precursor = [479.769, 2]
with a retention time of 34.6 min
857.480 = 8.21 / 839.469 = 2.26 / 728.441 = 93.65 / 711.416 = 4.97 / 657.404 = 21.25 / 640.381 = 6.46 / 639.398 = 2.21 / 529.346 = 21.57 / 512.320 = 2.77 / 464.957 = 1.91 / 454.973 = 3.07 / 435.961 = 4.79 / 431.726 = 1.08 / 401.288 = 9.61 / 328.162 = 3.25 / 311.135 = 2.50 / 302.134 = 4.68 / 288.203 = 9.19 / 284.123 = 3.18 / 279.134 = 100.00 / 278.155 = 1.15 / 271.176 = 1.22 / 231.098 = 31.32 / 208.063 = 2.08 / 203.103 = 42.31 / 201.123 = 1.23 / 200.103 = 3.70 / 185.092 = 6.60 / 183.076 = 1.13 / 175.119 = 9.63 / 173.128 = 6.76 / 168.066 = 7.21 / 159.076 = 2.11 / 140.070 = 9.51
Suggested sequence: TEAQQLLR
Confidence in the match: secure
Other possibilities: n/a
Calculated mass: 957.5243 Da; Backbone bonds with an ion: 7 of 7; Protein match: Forkhead box protein J1 (FOXJ1, Q92949); Location: 245-252; Protein's organism: Homo sapiens
Fragment matches:
857.480 = 8.21 y7 / 839.469 = 2.26 y7-18 / 728.441 = 93.65 y6 / 711.416 = 4.97 y6-17 / 657.404 = 21.25 y5 / 640.381 = 6.46 y5-17 / 639.398 = 2.21 ? / 529.346 = 21.57 y4 / 512.320 = 2.77 y4-17 / 464.957 = 1.91 ? / 454.973 = 3.07 ? / 435.961 = 4.79 ? / 431.726 = 1.08 ? / 401.288 = 9.61 y3 / 328.162 = 3.25 int AQQ / 311.135 = 2.50 ? / 302.134 = 4.68 b3 / 288.203 = 9.19 y2 / 284.123 = 3.18 b3-18 / 279.134 = 100.00 ? / 278.155 = 1.15 ? / 271.176 = 1.22 y2-17 / 231.098 = 31.32 b2 / 208.063 = 2.08 ? / 203.103 = 42.31 a2 / 201.123 = 1.23 ? / 200.103 = 3.70 int AQ / 185.092 = 6.60 ? / 183.076 = 1.13 ? / 175.119 = 9.63 y1 / 173.128 = 6.76 ? / 168.066 = 7.21 ? / 159.076 = 2.11 ? / 140.070 = 9.51 ?

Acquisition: Species sampled: Homo sapiens. Peptide fragmentation: HCD.